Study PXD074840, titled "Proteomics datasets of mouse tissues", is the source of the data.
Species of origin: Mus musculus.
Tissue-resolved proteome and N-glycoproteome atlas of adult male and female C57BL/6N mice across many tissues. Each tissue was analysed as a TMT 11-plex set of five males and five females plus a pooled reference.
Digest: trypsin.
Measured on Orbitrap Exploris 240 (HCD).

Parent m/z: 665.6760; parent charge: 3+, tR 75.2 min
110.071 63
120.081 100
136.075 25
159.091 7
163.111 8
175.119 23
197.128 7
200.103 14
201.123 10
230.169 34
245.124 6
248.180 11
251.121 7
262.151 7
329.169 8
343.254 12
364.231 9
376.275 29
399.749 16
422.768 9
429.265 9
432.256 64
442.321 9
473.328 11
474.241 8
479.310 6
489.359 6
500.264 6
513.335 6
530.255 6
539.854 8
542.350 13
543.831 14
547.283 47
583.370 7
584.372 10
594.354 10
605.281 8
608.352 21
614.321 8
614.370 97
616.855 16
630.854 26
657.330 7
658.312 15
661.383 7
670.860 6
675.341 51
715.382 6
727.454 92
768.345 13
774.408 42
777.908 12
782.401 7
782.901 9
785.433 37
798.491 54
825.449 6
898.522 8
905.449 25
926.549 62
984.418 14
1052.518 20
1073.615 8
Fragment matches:
immonium Y: 136.075
y1: 175.119
intact tag: 230.169
b2: 429.265
y5: 474.241
b3: 542.350
y6: 605.281
y7: 768.345
b5: 785.433
b6: 898.522
y9: 984.418
Match: [+229.1629]-QALQDLLSEYMGNAGR, probability 90%
Mods: a TMT 6/10/11-plex tag on the N-terminus | Elemental formula: C82[13C]4H140N23[15N]O28S | Theoretical neutral mass: 1994.0094 Da | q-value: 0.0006 | Observed mass: 1994.006 Da